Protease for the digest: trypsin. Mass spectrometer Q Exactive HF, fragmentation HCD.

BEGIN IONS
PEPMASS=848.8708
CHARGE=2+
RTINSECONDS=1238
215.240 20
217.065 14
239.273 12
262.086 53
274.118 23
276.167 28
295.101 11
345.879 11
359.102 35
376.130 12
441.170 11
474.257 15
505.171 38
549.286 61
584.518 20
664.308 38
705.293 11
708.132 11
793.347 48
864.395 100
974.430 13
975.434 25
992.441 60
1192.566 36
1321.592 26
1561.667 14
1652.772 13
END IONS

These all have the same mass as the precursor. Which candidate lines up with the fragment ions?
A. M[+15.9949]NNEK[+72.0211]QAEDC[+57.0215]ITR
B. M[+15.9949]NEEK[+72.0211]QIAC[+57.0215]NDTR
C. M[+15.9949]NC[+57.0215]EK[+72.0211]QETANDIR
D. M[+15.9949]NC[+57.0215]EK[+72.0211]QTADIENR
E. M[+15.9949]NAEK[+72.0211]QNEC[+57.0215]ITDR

Answer: A

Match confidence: 0.90
Explained peaks:
mz,ion
276.167,y2
549.286,y4
664.308,y5
793.347,y6
864.395,y7
992.441,y8
1192.566,y9
1321.592,y10
262.086,b2
376.130,b3
505.171,b4
705.293,b5
974.430,y8-H2O
975.434,y8-NH3
359.102,b3-NH3
441.170,b4-CH4SO